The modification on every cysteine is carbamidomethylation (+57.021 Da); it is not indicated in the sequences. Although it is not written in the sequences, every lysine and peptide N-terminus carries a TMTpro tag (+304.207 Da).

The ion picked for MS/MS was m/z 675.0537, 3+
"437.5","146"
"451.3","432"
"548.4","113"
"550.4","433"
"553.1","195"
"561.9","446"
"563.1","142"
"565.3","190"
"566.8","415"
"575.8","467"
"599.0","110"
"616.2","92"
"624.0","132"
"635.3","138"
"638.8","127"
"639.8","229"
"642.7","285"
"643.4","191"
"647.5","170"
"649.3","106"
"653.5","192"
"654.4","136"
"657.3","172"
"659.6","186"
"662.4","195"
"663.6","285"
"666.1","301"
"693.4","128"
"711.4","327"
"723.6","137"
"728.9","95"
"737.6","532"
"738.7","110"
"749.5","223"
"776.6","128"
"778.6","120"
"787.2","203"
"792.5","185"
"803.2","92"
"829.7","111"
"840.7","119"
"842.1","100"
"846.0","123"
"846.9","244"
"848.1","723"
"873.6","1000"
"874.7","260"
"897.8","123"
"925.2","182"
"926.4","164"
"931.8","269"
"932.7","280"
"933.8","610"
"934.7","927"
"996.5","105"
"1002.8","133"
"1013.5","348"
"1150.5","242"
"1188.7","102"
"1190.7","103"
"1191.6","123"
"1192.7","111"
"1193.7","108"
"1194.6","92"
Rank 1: NETYNSHPLLVK 99%
PTMs: only the fixed ones
Elemental formula: C79[13C]14H149N19[15N]4O26
Calculated monoisotopic mass: 2022.1395 Da
Precursor mass error: -0.1 ppm
Matched intensity: 35%
Measured neutral mass: 2022.139 Da
Order taken from the database: Y4-S6
Fragment assignments:
437.5	y5^2+
451.3	y1
548.4	b2
550.4	y2
566.8	b7-H2O^2+
575.8	b7^2+
649.3	b3
663.6	y3
737.6	b10^2+
776.6	y4
787.2	b11^2+
803.2	y11^2+
873.6	y5
874.7	y5 isotope
1013.5	b6
1150.5	b7

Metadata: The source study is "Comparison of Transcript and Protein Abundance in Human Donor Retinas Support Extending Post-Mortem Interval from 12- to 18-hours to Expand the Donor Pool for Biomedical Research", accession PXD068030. Organism(s): Homo sapiens. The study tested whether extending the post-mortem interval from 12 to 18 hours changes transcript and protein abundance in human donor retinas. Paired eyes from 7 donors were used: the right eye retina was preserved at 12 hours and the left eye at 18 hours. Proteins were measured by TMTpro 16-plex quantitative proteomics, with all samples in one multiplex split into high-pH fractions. Recorded for this sample: material: retina (macular punch inferior to fovea); mixed in multiplex: post-mortem interval 12 h and 18 h, 7 donors; fraction: high pH fraction 29% acetonitrile. The proteins underwent trypsin digestion. Data were collected with CID fragmentation on Orbitrap Eclipse. MS2 resolution: low (0.5 m/z tolerance).